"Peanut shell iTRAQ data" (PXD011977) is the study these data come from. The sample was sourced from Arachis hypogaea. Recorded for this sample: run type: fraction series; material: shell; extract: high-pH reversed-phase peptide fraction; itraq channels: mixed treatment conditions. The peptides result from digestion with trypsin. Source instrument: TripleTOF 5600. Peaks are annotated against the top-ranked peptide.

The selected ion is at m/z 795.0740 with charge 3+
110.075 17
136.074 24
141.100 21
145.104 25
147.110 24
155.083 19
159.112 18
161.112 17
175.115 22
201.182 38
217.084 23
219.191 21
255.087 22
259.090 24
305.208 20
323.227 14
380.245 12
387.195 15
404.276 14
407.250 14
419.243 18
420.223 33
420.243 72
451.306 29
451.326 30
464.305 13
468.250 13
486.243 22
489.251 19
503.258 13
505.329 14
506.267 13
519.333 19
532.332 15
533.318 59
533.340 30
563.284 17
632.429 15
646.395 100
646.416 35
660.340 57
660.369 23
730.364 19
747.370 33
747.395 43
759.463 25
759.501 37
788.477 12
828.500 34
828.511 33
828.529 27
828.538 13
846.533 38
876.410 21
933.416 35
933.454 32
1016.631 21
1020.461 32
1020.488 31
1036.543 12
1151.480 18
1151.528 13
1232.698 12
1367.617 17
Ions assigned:
  506.267 y4
  563.284 y5 +G
  660.340 y6 +P
  747.370 y7 +S
  876.410 y8 +E
  933.454 y9 +G
  1020.461 y10 +S
  1151.528 y11 +M
  420.243 b1 +[iTRAQ8plex]-D
  533.318 b2 +I
  646.416 b3 +L
  759.501 b4 +I
  846.533 b5 +S
  1016.631 b7 +VA
  1232.698 b9 +SE
  489.251 y4-NH3
  730.364 y7-NH3
  828.511 b5-H2O
  505.329 a2
  136.074 imm. Y
Proposed sequence: [iTRAQ8plex]-DILISVASEMSGESPGPYAR
Confidence: 0.99
Chemical formula: C96[13C]7H167N26[15N]O35S
Theoretical neutral mass: 2382.2044 Da
Precursor mass error: -1.8 ppm
Observed mass: 2382.200 Da
Residues whose order the peaks leave open: V6-A7, S8-E9, P17-R20